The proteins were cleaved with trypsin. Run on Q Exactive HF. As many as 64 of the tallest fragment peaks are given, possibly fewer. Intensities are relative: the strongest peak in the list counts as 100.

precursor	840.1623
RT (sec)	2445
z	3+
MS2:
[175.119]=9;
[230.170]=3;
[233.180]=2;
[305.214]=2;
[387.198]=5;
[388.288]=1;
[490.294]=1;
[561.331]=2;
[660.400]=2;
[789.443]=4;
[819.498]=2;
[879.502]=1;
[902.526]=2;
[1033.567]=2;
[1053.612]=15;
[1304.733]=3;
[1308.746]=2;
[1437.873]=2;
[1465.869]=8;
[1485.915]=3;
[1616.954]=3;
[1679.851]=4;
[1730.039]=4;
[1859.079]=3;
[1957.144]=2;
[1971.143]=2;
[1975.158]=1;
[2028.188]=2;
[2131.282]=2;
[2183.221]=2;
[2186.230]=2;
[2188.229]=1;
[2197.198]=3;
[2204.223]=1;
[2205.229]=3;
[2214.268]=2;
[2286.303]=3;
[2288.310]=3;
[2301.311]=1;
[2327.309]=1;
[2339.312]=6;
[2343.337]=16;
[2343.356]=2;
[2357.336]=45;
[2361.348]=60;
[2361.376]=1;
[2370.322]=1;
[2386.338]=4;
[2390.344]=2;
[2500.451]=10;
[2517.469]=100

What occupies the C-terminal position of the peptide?
Arginine (R).

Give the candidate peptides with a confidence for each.
[+304.2071]-GQAVELMK[+304.2071]PHK[+304.2071]PDR
Assignment confidence: confident, 99%

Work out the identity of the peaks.
- y1, 175.119
- y3, 387.198
- y4, 819.498
- y6, 1053.612
- y7, 1485.915
- y8, 1616.954
- y9, 1730.039
- y10, 1859.079
- b2, 490.294
- b3, 561.331
- b4, 660.400
- b5, 789.443
- b6, 902.526
- b7, 1033.567
- b8, 1465.869
- a8, 1437.873
- intact tag, 305.214

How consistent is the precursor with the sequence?
Using the theoretical m/z of 840.1630, one obtains an error of -0.8 ppm.

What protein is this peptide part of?
Protein phosphatase 1E (Ppm1e, Q80Z30), residues 355 to 368.